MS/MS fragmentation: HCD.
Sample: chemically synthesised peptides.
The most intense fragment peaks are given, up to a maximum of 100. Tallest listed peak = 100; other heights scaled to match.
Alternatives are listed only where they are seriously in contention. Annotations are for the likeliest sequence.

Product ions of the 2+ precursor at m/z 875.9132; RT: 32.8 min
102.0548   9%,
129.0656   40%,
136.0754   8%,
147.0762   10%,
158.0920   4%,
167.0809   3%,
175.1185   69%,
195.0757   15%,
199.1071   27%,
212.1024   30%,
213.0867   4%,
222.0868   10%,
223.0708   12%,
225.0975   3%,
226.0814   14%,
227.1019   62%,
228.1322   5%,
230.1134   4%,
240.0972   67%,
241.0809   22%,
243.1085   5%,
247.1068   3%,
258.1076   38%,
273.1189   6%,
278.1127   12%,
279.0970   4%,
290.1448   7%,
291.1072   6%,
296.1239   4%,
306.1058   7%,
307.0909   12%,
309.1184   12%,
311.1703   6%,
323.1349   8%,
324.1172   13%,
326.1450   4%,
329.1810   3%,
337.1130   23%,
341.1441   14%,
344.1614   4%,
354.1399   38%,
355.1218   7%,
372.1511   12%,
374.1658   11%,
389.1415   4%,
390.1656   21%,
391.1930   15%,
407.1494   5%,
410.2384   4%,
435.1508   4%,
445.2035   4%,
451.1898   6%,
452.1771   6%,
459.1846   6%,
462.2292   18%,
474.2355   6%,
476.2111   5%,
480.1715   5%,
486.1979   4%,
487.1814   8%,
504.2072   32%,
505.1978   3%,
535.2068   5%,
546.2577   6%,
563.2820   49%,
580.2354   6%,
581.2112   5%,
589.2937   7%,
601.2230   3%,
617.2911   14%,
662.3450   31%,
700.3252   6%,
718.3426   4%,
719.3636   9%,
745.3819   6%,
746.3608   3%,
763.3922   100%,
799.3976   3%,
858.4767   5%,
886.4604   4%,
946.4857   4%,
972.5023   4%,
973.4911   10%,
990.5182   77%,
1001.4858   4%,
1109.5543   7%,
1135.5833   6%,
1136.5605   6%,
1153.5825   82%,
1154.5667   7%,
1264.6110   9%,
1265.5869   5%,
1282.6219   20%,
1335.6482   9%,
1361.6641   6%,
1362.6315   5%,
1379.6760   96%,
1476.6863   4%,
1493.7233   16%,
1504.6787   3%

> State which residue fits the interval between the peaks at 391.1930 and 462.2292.
The separation is 71.0362, consistent with alanine (A) at residue mass 71.0371.

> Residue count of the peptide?
15 residues.

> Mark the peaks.
| m/z | ion |
|---|---|
| 175.1185 | y1 +R |
| 290.1448 | y2 +D |
| 391.1930 | y3 +T |
| 462.2292 | y4 +A |
| 563.2820 | y5 +T |
| 662.3450 | y6 +V |
| 763.3922 | y7 +T |
| 990.5182 | y9 +NI |
| 1153.5825 | y10 +Y |
| 1282.6219 | y11 +E |
| 1379.6760 | y12 +P |
| 1493.7233 | y13 +N |
| 258.1076 | b2 +EQ |
| 372.1511 | b3 +N |
| 158.0920 | y1-NH3 |
| 273.1189 | y2-NH3 |
| 374.1658 | y3-NH3 |
| 445.2035 | y4-NH3 |
| 745.3819 | y7-H2O |
| 746.3608 | y7-NH3 |
| 972.5023 | y9-H2O |
| 973.4911 | y9-NH3 |
| 1136.5605 | y10-NH3 |
| 1264.6110 | y11-H2O |
| 1265.5869 | y11-NH3 |
| 1361.6641 | y12-H2O |
| 1476.6863 | y13-NH3 |
| 240.0972 | b2-H2O |
| 241.0809 | b2-NH3 |
| 354.1399 | b3-H2O |
| 355.1218 | b3-NH3 |
| 451.1898 | b4-H2O |
| 452.1771 | b4-NH3 |
| 580.2354 | b5-H2O |
| 102.0548 | a1 |
| 230.1134 | a2 |
| 199.1071 | int PE-CO |
| 212.1024 | int NP |
| 227.1019 | int PE |
| 228.1322 | int NI |
| 243.1085 | int QN |
| 278.1127 | int YN |
| 311.1703 | int NIT-H2O |
| 323.1349 | int NPE-H2O |
| 329.1810 | int NIT |
| 341.1441 | int NPE |
| 390.1656 | int PEY |
| 504.2072 | int NPEY |
| 617.2911 | int PEYNI |
| 718.3426 | int PEYNIT |
| 136.0754 | Y immonium |

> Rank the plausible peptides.
  EQNPEYNITVTATDR - secure

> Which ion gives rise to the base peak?
m/z 763.3922 represents y7, namely the last 7 residues (TVTATDR), charge 1+.